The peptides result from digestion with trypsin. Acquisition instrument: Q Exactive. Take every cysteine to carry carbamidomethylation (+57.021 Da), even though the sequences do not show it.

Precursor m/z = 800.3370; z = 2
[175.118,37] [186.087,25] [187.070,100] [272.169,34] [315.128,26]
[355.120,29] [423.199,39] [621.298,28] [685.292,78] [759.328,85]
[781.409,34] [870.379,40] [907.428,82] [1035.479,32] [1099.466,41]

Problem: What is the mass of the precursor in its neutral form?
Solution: With 1.00728 as the proton mass, (m/z − 1.00728) × 2 = 1598.659 Da.

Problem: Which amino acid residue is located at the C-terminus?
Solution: R = arginine.

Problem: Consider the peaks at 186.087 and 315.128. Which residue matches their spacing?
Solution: Peak-to-peak difference 129.041; matches glutamate (E), residue mass 129.043.

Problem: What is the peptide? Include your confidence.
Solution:
1. QGEGEQTNAFDTM[+15.9949]R (confidence 0.99)

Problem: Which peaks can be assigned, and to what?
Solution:
175.118 → y1
186.087 → b2
187.070 → int. GE
315.128 → b3
355.120 → b4-17
423.199 → y3
621.298 → y5-64
685.292 → y5
870.379 → y7
907.428 → y8-64
1035.479 → y9-64
1099.466 → y9